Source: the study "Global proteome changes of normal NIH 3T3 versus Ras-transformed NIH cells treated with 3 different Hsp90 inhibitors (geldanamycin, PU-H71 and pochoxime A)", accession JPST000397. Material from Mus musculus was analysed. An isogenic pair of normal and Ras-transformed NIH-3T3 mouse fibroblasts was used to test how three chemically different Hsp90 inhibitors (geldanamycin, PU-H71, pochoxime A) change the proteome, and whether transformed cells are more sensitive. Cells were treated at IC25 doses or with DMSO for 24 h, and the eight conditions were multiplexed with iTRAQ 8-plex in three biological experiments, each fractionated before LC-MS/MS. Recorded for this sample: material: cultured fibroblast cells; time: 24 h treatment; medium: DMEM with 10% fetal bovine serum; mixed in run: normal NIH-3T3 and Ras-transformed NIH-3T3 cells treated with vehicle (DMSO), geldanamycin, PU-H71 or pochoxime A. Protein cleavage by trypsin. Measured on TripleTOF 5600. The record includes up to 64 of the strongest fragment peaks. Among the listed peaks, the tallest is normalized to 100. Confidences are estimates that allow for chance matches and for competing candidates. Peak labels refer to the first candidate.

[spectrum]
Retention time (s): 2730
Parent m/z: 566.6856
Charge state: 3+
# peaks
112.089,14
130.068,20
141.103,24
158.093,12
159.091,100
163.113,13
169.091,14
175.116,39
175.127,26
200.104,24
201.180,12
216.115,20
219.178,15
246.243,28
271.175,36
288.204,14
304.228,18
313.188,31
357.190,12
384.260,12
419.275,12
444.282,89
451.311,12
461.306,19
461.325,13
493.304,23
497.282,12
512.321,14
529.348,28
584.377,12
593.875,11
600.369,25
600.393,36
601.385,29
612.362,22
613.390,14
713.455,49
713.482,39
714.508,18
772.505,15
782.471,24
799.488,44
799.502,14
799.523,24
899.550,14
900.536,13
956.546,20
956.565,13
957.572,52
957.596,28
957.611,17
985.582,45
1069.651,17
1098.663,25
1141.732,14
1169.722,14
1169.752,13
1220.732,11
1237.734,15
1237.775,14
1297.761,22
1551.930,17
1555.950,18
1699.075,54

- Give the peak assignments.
  175.116	y1 +R
288.204	y2 +L
529.348	y4 +QL
600.393	y5 +A
713.455	y6 +L
899.550	y7 +W
956.565	y8 +G
1069.651	y9 +L
1237.734	y11 +PA
461.306	b1 +[+304.2054]-R
799.502	b5
985.582	b6 +W
493.304	b6^2+
1098.663	b7 +L
1169.722	b8 +A
1297.761	b9 +Q
158.093	y1-17
271.175	y2-17
384.260	y3-17
512.321	y4-17
1220.732	y11-17
782.471	b5-17
957.596	a6
313.188	internal LAQ
357.190	internal LGW
159.091	imm. W

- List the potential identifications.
  #1 [+304.2054]-RPALGWLAQLLR, 99%

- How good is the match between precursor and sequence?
  theoretical_mz=566.6875; error=-3.4 ppm.